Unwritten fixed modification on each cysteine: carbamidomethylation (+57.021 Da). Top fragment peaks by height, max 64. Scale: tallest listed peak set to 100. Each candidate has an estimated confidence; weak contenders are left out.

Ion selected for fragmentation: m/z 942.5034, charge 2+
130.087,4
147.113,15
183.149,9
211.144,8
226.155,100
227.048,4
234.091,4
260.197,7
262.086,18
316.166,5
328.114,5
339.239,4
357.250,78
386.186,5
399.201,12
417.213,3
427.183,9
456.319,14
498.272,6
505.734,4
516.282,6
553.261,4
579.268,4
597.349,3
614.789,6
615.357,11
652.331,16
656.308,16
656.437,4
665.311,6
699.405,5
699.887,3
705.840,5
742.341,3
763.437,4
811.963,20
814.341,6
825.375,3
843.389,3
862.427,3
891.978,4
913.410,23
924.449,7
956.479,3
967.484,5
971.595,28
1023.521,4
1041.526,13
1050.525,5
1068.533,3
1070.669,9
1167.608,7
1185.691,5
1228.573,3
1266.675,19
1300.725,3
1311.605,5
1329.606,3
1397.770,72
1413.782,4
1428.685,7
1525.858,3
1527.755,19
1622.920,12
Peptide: TCPKPDDVPFATVVPLK
Est. probability: 99%
PTMs: only the fixed ones; Monoisotopic mass: 1882.9863 Da; Precursor error: +3.2 ppm; Intensity explained: 82%; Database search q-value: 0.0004; Residues the ladder does not order: none
Fragment ions: y1-NH3 (130.087), y1 (147.113), internal PL-CO (183.149), internal PL (211.144), internal PK (226.155), a2 (234.091), y2 (260.197), b2 (262.086), internal PFA (316.166), internal PDD (328.114), y3-H2O (339.239), y3 (357.250), internal CPK (386.186), internal PFAT (417.213), internal PDDV (427.183), y4 (456.319), b9 2+ (505.734), internal PFATV (516.282), internal PKPDD (553.261), b10 2+ (579.268), b11 2+ (614.789), internal PKPDDV (652.331), b12-H2O 2+ (656.308), y6 (656.437), b12 2+ (665.311), b13-H2O 2+ (705.840), y14 2+ (763.437), y15 2+ (811.963), b7 (814.341), y16 2+ (891.978), b8 (913.410), y9 (971.595), y10 (1070.669), y11 (1185.691), b11 (1228.573), y12 (1300.725), b12-H2O (1311.605), b12 (1329.606), y13 (1397.770), b13 (1428.685), y14 (1525.858), b14 (1527.755), y15 (1622.920)

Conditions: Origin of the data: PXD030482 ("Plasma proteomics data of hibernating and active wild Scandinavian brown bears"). Sample species: Ursus arctos arctos. Sample conditions: material: blood plasma (EDTA); extract: 50K MWCO filter permeate. The enzyme used for digestion was trypsin. The instrument was Q Exactive HF, and the fragmentation method was HCD.